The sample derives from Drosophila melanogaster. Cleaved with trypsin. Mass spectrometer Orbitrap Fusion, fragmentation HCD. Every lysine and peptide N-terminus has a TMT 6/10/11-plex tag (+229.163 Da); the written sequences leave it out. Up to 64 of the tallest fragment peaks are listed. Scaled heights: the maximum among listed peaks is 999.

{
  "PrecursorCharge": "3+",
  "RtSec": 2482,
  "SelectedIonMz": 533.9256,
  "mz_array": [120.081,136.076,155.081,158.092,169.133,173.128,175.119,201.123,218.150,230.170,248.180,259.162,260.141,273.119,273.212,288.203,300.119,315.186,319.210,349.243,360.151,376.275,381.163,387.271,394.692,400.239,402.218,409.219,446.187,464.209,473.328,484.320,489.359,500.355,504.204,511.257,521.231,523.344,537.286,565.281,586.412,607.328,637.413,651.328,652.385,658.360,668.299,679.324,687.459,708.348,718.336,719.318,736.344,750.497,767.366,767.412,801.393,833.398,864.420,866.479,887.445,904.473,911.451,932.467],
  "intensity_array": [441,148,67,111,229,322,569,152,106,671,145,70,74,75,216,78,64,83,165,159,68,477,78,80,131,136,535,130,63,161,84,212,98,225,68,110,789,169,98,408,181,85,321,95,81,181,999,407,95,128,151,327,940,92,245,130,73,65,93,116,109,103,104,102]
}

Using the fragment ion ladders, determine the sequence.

Precursor: m/z 533.9256; charge: 3+; neutral mass: 1598.755 Da.

The y series goes from the C-terminus, and its starting value is water plus a proton (19.018):
y1 175.119: +156.101 = R
y? 464.209: +289.090 = a gap that may be C + W (this step gives no order)
y? 521.231: +57.022 = G
y? 668.299: +147.068 = F
y? 767.366: +99.067 = V
y? 864.420: +97.054 = P
Beyond the last y ion, up to the whole peptide (MH+): 735.34 = a gap, left open

b series, reading in from the N-terminus, initial value a proton (1.007):
b2 402.218: +401.211 = a gap that may be D + G, after taking off the terminal +229.16 (this step gives no order)
b3 565.281: +163.063 = Y
b4 679.324: +114.043 = N
b5 736.344: +57.020 = G
b6 833.398: +97.054 = P
b7 932.467: +99.069 = V

Sequence with mass gaps: {401.211}YNGPVFG{289.090}R.

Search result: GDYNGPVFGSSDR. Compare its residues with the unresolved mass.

[+229.1629]-GD accounts for the 401.211 gap (calc. 401.211).
SSD accounts for the 289.090 gap (calc. 289.091).
Total: 1598.753 Da calculated, 1598.755 Da from the precursor.

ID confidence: confident, 99%
Peak labels:
120.08: imm(F)
136.08: imm(Y)
155.08: int GP
158.09: y1-NH3
175.12: y1
230.17: cleaved tag
273.12: y2-NH3
360.15: y3-NH3
402.22: b2
464.21: y4
504.20: y5-NH3
521.23: y5
537.29: a3
565.28: b3
651.33: a4
668.30: y6
679.32: b4
708.35: a5
718.34: b5-H2O
719.32: b5-NH3
736.34: b5
767.37: y7
833.40: b6
864.42: y8
904.47: a7
932.47: b7